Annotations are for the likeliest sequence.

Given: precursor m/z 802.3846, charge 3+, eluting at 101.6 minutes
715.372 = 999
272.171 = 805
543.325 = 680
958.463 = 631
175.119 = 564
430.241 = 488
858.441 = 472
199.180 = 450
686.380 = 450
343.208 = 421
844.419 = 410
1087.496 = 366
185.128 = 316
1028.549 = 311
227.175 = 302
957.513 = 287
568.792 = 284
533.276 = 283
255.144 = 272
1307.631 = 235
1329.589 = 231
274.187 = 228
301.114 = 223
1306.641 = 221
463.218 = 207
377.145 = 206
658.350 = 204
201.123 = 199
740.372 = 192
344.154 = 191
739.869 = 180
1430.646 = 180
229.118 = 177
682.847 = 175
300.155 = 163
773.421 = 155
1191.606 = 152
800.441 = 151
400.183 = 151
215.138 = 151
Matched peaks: 715.372 (y7+) | 272.171 (y2+) | 543.325 (y5+) | 958.463 (y9+) | 175.119 (y1+) | 430.241 (y4+) | 199.180 (a2+) | 343.208 (y3+) | 844.419 (y8+) | 1087.496 (y10+) | 227.175 (b2+) | 255.144 (y2-NH3+) | 1329.589 (y13+) | 301.114 (NDA internal) | 377.145 (FND internal) | 658.350 (y6+) | 201.123 (LS internal) | 344.154 (TGGQ internal) | 1430.646 (y14+) | 229.118 (DL internal) | 773.421 (b7+) | 400.183 (NDAV internal)
Rank 1: ILFNDAVAMTGGQENEGDLSAPR
Assignment confidence: very high
Mods: none | Formula: C101H161N29O37S | Calculated monoisotopic mass: 2404.1329 Da | Share of listed intensity explained: 65% | Cleavages seen: 14 of 22 | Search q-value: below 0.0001 | Protein match: Pyruvate ferredoxin/flavodoxin oxidoreductase family protein (SPO1873, Q5LS95) | Residues: 524-546

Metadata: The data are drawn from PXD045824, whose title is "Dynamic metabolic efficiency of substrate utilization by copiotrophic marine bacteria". Species in the dataset: Alteromonas macleodii and Ruegeria pomeroyi DSS-3. Conditions of this sample: strain: DSS-3; material: cells; medium: acetate. Protein digestion was performed with trypsin. The mass spectrometer was Orbitrap Fusion.